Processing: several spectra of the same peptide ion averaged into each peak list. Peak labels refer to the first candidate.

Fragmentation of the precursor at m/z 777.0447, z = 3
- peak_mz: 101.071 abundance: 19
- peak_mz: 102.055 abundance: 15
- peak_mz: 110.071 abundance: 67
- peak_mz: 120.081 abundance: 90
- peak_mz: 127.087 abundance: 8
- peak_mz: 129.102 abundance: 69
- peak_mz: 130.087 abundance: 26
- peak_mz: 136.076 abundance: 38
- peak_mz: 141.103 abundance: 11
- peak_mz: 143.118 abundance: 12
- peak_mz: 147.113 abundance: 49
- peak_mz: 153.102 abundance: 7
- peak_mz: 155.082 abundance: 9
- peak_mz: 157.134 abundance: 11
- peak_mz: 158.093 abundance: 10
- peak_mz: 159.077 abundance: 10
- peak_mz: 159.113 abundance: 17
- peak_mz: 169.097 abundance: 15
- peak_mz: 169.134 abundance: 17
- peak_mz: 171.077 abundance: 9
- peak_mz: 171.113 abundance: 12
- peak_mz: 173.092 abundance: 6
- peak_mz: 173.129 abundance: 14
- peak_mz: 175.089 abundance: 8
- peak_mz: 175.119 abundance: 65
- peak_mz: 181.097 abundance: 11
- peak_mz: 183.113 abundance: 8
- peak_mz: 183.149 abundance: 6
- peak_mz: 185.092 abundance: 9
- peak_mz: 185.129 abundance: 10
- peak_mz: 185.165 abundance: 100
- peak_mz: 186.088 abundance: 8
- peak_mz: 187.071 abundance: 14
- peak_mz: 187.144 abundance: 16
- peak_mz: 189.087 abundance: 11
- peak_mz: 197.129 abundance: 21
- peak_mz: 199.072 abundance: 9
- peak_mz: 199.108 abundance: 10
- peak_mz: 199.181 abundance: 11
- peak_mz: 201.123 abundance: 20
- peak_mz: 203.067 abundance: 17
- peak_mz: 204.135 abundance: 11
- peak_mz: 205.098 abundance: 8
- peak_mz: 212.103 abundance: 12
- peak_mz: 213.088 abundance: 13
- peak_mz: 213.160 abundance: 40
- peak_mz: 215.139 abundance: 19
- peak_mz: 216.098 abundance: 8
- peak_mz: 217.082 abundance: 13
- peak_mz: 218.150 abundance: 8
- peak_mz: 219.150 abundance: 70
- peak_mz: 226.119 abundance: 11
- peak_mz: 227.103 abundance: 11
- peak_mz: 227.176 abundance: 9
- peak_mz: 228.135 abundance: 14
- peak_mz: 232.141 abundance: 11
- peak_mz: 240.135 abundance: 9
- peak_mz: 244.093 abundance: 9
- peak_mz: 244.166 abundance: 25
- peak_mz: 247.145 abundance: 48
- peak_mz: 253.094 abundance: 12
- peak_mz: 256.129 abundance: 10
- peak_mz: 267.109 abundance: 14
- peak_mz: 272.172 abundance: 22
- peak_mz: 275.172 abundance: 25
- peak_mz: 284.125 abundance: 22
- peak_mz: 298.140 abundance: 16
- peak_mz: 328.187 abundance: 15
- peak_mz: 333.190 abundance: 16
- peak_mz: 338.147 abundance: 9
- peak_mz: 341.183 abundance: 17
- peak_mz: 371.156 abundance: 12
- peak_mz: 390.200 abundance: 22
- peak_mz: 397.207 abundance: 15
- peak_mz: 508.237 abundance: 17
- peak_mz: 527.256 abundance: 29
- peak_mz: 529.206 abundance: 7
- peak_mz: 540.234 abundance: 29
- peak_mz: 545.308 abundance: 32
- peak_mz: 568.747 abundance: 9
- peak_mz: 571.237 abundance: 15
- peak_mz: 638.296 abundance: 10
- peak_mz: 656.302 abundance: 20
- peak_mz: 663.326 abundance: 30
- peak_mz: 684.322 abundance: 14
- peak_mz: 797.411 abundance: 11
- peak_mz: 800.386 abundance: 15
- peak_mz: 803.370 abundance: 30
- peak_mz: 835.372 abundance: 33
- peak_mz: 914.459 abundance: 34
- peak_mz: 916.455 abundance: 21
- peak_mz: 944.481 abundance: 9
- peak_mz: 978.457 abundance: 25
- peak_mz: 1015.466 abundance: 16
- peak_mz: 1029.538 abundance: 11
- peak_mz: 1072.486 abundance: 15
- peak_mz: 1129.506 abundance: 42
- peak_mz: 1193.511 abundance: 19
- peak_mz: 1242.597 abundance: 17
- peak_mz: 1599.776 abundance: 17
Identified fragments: y1 at 147.113; y2 at 218.150; y3 at 275.172; y4 at 390.200; y5 at 527.256; y6 at 656.302; y7 at 803.370; y8 at 916.455; y9 at 1029.538; y14 at 1599.776; y14 2+ at 800.386; b2 at 213.160; b3 at 328.187; y1-H2O at 129.102; y1-NH3 at 130.087; y2-NH3 at 201.123; y6-H2O at 638.296; b4-H2O at 397.207; a2 at 185.165; internal DGA at 244.093; internal PDK at 341.183; internal FEHD at 529.206; internal PDKDD at 571.237; internal PDKDDL at 684.322; imm. E at 102.055; imm. H at 110.071; imm. F at 120.081
Putative peptide: VLDSVSEPDKDDLLFEHDGAK, probability 99%
Molecular formula: C101H157N25O38
Calculated mass: 2328.1121 Da
Share of listed intensity explained: 39%
Protein's organism: Escherichia coli
Residues whose order the peaks leave open: V1-L2, S4-E7, P8-D12

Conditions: Organism: Escherichia coli. Fragmentation: HCD.